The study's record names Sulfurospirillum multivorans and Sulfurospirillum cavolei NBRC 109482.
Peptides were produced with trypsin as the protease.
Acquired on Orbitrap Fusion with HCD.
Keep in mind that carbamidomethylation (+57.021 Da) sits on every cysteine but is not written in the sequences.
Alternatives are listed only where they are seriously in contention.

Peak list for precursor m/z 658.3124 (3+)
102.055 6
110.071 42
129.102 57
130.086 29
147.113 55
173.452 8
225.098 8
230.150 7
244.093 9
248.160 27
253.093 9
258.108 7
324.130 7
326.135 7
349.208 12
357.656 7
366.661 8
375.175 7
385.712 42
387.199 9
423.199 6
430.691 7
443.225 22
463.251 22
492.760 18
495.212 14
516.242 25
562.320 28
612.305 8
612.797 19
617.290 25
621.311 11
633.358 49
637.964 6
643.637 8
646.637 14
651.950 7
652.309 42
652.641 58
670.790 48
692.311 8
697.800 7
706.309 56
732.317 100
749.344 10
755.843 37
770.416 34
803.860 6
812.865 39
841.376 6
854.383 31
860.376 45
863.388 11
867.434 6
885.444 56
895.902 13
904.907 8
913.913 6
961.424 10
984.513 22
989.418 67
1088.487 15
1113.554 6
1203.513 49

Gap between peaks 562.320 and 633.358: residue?
A difference of 71.038 is observed; it matches alanine (A), residue mass 71.037.

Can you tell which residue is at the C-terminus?
Lysine [K].

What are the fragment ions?
y1 +K 147.113, y2 +T 248.160, y3 +T 349.208, y4 +N 463.251, y5 +V 562.320, y6 +A 633.358, y7 +H 770.416, y7 2+ 385.712, y8 +D 885.444, y8 2+ 443.225, y9 +V 984.513, y9 2+ 492.760, y10 +E 1113.554, y11 2+ +Q 621.311, b3 +RTE 387.199, b4 +E 516.242, b5 +T 617.290, b6 +D 732.317, b6 2+ 366.661, b7 +Q 860.376, b7 2+ 430.691, b8 +E 989.418, b8 2+ 495.212, b9 +V 1088.487, b10 +D 1203.513, b11 2+ +H 670.790, b12 2+ +A 706.309, b13 2+ +V 755.843, b14 2+ +N 812.865, b15 2+ +T 863.388, b16 2+ +T 913.913, y1-H2O 129.102, y1-NH3 130.086, y2-H2O 230.150, y8-H2O 867.434, y11-H2O 2+ 612.305, y11-NH3 2+ 612.797, b6-H2O 2+ 357.656, b12-NH3 2+ 697.800, b14-H2O 2+ 803.860, b15-H2O 2+ 854.383, b16-H2O 2+ 904.907, a8 961.424, parent-H2O 3+ 652.309, parent-NH3 3+ 652.641, int. DH-CO 225.098, int. DQ 244.093, int. DH 253.093, int. QE 258.108, int. DHA 324.130, int. VDHA 423.199, immonium E 102.055, immonium H 110.071

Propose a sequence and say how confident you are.
RTEETDQEVDHAVNTTK
Conf.: 99%

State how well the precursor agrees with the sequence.
By calculation the m/z is 658.3117, which means an error of +1.0 ppm.

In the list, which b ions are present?
b3, b4, b5, b6, b7, b8, b9, b10, b11, b12, b13, b14, b15 and b16.